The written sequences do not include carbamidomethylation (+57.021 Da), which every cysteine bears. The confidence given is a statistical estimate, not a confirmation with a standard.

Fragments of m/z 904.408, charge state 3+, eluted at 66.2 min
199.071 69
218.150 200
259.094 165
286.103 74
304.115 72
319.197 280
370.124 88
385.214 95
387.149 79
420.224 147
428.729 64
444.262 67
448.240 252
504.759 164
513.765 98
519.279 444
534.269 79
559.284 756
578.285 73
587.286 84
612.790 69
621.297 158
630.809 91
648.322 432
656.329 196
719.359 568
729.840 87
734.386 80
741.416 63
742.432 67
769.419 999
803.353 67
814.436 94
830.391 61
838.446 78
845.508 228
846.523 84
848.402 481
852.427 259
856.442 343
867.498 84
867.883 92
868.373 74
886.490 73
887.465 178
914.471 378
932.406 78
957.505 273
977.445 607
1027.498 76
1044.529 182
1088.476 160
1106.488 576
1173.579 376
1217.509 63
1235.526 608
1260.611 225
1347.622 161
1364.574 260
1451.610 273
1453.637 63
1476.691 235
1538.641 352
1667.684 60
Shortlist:
1) TRVSDPISTSESSEEEEEAEAETAK (firm, 99%)
Formula: C108H175N29O52 | Theoretical neutral mass: 2710.1941 Da | Intensity explained: 82% | Bonds covered: 20 of 24 | Protein's organism: Homo sapiens | Order taken from the database: T1-S4, A24-K25
Matched peaks: [(218.150, "y2+"), (259.094, "internal-EE"), (286.103, "internal-SES-H2O"), (304.115, "internal-SES"), (319.197, "y3+"), (385.214, "b7++"), (420.224, "b8-NH3++"), (428.729, "b8++"), (444.262, "b4+"), (448.240, "y4+"), (513.765, "b10-H2O++"), (519.279, "y5+"), (559.284, "b5+"), (578.285, "b11-H2O++"), (587.286, "b11++"), (630.809, "b12++"), (648.322, "y6+"), (656.329, "b6+"), (719.359, "y7+"), (729.840, "b14-H2O++"), (769.419, "b7+"), (803.353, "b15++"), (830.391, "y8-H2O+"), (838.446, "b8-H2O+"), (848.402, "y8+"), (856.442, "b8+"), (867.883, "b16++"), (932.406, "b17++"), (957.505, "b9+"), (977.445, "y9+"), (1027.498, "b10-NH3+"), (1044.529, "b10+"), (1088.476, "y10-H2O+"), (1106.488, "y10+"), (1173.579, "b11+"), (1217.509, "y11-H2O+"), (1235.526, "y11+"), (1260.611, "b12+"), (1347.622, "b13+"), (1364.574, "y12+"), (1451.610, "y13+"), (1476.691, "b14+"), (1538.641, "y14+"), (1667.684, "y15+")]

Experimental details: The sample comes from Homo sapiens. Digestion protease: trypsin. Dissociation method: HCD.